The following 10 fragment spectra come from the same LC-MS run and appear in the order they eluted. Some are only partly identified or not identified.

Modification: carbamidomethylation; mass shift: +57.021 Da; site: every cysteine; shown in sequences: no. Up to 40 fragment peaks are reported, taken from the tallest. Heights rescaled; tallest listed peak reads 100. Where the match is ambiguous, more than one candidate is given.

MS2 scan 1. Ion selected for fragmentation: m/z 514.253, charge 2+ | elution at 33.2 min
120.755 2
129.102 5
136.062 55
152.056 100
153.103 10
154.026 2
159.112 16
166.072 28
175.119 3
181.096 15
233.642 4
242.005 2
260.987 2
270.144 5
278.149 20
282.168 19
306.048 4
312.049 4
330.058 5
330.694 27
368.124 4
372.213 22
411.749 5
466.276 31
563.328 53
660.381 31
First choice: SVT[Phospho]PPPPPR
Conf.: 0.90
Mods: phosphorylation on T3; Molecular formula: C43H71N12O15P; Monoisotopic mass: 1026.4899 Da; Bonds covered: 4 of 8; From protein: Serine/threonine-protein kinase LATS1 (LATS1, O95835); Protein positions: 244-252; Observed mass: 1026.491 Da; Residues whose order the peaks leave open: S1-T3
Fragment assignments: 175.12 (y1); 466.28 (y4); 233.64 (y4^2); 563.33 (y5); 282.17 (y5^2); 660.38 (y6); 330.69 (y6^2); 368.12 (b3); 372.21 (y7-H3PO4^2); 270.14 (b3-H3PO4); 159.11 (a2)

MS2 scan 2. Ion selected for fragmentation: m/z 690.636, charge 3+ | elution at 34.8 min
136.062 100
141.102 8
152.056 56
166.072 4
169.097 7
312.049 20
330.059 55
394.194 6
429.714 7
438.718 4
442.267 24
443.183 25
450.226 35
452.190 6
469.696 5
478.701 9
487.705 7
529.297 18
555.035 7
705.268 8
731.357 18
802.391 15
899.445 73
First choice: RSS[Phospho]QPS[Phospho]PTAVPASDSPPTK
Conf.: 0.40
Not ruled out: RS[Phospho]SQPS[Phospho]PTAVPASDSPPTK (0.30); RS[Phospho]S[Phospho]QPSPTAVPASDSPPTK (0.10); RSSQPS[Phospho]PT[Phospho]AVPASDSPPTK (0.05)
The peaks do not settle the modification site.
From protein: MAP7 domain-containing protein 1 (MAP7D1, Q3KQU3); Protein positions: 111-129; Observed mass: 2068.886 Da
Fragment assignments (best match): 442.27 (y4); 529.30 (y5); 731.36 (y7); 802.39 (y8); 899.45 (y9); 450.23 (y9^2); 705.27 (b6-H3PO4); 452.19 (b8-H3PO4^2); 487.71 (b9-H3PO4^2)

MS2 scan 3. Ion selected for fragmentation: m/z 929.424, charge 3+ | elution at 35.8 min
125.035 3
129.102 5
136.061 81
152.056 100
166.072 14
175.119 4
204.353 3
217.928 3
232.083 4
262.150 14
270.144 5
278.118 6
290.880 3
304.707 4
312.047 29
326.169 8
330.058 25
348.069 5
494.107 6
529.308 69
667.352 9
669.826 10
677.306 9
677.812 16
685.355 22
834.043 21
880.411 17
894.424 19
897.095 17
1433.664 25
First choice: SSLPLDHGSPAQENPESEKSS[Phospho]PAVSR
Conf.: 0.55
Not ruled out: SSLPLDHGSPAQENPESEKS[Phospho]SPAVSR (0.05)
The peaks do not settle the modification site.
Observed mass: 2785.250 Da
Fragment assignments (best match): 175.12 (y1); 262.15 (y2); 529.31 (y5); 677.31 (y12^2); 894.42 (b9); 1433.66 (b14); 685.36 (y7-H3PO4); 270.14 (b3-H2O); 326.17 (int. PLD)

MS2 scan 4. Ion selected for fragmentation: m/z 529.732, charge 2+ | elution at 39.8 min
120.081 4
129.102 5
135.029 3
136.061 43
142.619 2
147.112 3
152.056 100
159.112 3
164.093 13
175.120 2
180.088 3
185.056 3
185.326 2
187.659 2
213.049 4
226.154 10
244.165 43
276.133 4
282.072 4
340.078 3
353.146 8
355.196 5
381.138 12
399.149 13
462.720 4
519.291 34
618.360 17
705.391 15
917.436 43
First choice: AS[Phospho]DSVFQPK
Conf.: 0.99
Mods: phosphorylation on S2; Molecular formula: C43H68N11O18P; Monoisotopic mass: 1057.4481 Da; Bonds covered: 5 of 8; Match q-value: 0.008; From protein: Protein prune homolog 2 (PRUNE2, Q8WUY3); Protein positions: 698-706; Observed mass: 1057.449 Da; Residues whose order the peaks leave open: A1-D3, F6-Q7
Fragment assignments: 147.11 (y1); 244.17 (y2); 519.29 (y4); 618.36 (y5); 705.39 (y6); 129.10 (y1-H2O); 226.15 (y2-H2O); 355.20 (y3-NH3); 120.08 (Imm-F)

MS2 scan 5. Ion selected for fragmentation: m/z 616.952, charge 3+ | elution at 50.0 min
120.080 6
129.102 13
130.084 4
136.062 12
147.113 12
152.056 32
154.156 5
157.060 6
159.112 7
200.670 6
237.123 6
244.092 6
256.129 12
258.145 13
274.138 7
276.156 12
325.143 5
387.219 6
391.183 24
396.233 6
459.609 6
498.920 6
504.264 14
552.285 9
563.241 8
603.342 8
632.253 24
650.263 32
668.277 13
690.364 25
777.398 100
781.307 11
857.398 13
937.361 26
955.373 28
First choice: RGS[Phospho]ISSMSSVSSVLDEK
Conf.: 0.90
Not ruled out: RGSIS[Phospho]SMSSVSSVLDEK (0.05)
The peaks do not settle the modification site.
Mods: phosphorylation on S3; Molecular formula: C71H126N21O32PS; Monoisotopic mass: 1847.8336 Da; Bonds covered: 8 of 16; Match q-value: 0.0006; From protein: Rabenosyn-5 (RBSN, Q9H1K0); Protein positions: 228-244; Observed mass: 1847.834 Da; Residues whose order the peaks leave open: R1-S6, M7-V10
Fragment assignments (best match): 147.11 (y1); 276.16 (y2); 391.18 (y3); 504.26 (y4); 603.34 (y5); 690.36 (y6); 777.40 (y7); 668.28 (b6); 129.10 (y1-H2O); 130.08 (y1-NH3); 258.15 (y2-H2O); 396.23 (b4-H3PO4); 563.24 (b5-H2O); 650.26 (b6-H2O); 781.31 (b7-H2O); 955.37 (b9-H2O); 256.13 (int. SSV-H2O); 274.14 (int. SSV)

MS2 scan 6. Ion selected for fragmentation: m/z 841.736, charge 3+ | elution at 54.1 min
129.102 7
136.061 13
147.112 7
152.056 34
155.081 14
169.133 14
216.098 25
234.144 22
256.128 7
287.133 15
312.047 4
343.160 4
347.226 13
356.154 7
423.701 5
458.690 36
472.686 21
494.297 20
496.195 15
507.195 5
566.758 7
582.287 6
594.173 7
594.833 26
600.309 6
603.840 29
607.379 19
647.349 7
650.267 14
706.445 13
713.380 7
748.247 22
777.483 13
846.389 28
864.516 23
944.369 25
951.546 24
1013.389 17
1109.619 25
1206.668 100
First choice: SMAHS[Phospho]PGPVSQASPGTSSAVLFLSK
Conf.: 0.95
Mods: phosphorylation on S5; Molecular formula: C106H172N29O38PS; Monoisotopic mass: 2522.1876 Da; Bonds covered: 15 of 24; From protein: [F-actin]-monooxygenase MICAL1 (MICAL1, Q8TDZ2); Protein positions: 613-637; Observed mass: 2522.186 Da; Residues whose order the peaks leave open: S1-S5, P6-G7, P8-V9, S10-A12, G15-T16
Fragment assignments: 147.11 (y1); 234.14 (y2); 347.23 (y3); 494.30 (y4); 607.38 (y5); 706.45 (y6); 777.48 (y7); 864.52 (y8); 951.55 (y9); 1109.62 (y11); 1206.67 (y12); 603.84 (y12^2); 647.35 (y13^2); 594.17 (b5); 748.25 (b7); 944.37 (b9); 472.69 (b9^2); 129.10 (y1-H2O); 594.83 (y12-H2O^2); 496.20 (b5-H3PO4); 650.27 (b7-H3PO4); 846.39 (b9-H3PO4); 423.70 (b9-H3PO4^2); 1013.39 (b10-H2O); 507.20 (b10-H2O^2); 566.76 (b12-H3PO4^2); 155.08 (int. PG); 216.10 (int. SQ); 256.13 (int. ASP); 287.13 (int. SQA); 343.16 (int. SPGT)

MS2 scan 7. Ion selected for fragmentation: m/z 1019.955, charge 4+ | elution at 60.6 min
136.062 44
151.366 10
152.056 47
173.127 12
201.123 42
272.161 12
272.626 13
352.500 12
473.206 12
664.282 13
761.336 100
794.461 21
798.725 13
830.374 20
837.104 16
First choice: SLASQPTELNSEVLEQSQQSTSLTFGEGAES[Phospho]PGGQSCR
Conf.: 0.50
Observed mass: 4075.791 Da
Fragment assignments: 664.28 (y6); 761.34 (y7); 201.12 (b2); 272.16 (b3); 173.13 (a2)

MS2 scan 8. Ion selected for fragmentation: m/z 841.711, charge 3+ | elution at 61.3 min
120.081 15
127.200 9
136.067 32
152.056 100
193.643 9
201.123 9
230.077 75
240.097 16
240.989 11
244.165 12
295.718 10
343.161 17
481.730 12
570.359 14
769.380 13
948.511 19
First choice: DNLAQQSFNMEQANYTIQS[Phospho]LK
Conf.: 0.85
Mods: phosphorylation on S19; Molecular formula: C104H164N29O40PS; Monoisotopic mass: 2522.1149 Da; Bonds covered: 3 of 20; From protein: Charged multivesicular body protein 5 (CHMP5, Q9NZZ3); Protein positions: 80-100; Observed mass: 2522.111 Da; Residues whose order the peaks leave open: D1-N2, A4-Y15, T16-K21
Fragment assignments: 769.38 (y6); 230.08 (b2); 343.16 (b3); 570.36 (y5-H3PO4); 948.51 (y8-H3PO4); 120.08 (Imm-F)

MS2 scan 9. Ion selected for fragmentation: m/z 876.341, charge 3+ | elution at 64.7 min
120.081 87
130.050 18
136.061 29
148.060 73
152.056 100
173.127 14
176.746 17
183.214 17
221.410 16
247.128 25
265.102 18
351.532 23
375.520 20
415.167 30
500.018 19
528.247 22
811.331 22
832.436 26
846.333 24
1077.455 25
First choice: LPGMEYVDGDFQCHTFDS[Phospho]SNVE
Conf.: 0.25
Not ruled out: LPGMEYVDGDFQCHTFDSS[Phospho]NVE (0.15); LPGMEYVDGDFQCHT[Phospho]FDSSNVE (0.15)
The peaks do not settle the modification site.
Observed mass: 2626.001 Da
Fragment assignments (best match): 148.06 (y1); 247.13 (y2); 528.25 (b5); 1077.46 (b10); 130.05 (y1-H2O); 415.17 (int. PGME); 120.08 (Imm-F)

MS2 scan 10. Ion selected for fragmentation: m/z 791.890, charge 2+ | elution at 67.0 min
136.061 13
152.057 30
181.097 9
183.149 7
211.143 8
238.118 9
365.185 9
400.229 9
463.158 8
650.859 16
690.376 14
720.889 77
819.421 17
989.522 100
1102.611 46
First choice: TT[Phospho]PTLGLEEVLSSR
Conf.: 0.75
Not ruled out: T[Phospho]TPTLGLEEVLSSR (0.10)
The peaks do not settle the modification site.
From protein: Krueppel-like factor 4 (KLF4, O43474); Protein positions: 315-328; Observed mass: 1581.765 Da
Fragment assignments (best match): 690.38 (y6); 819.42 (y7); 989.52 (y9); 1102.61 (y10); 650.86 (y12^2); 463.16 (b4-H2O)

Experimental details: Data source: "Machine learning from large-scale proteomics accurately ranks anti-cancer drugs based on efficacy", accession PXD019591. Species of origin: Homo sapiens. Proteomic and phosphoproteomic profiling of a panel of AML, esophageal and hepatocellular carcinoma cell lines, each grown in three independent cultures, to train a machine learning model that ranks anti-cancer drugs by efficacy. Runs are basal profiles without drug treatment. Urea lysis, trypsin digestion, Oasis HLB desalting, TiO2 phosphopeptide enrichment; LC-MS/MS on Dionex UltiMate 3000 with Q Exactive Plus, 60 min gradient, data-dependent HCD acquisition. Recorded for this sample: material: cancer cell line. The peptides come from proteins digested with trypsin. The measurements were made on Q Exactive Plus.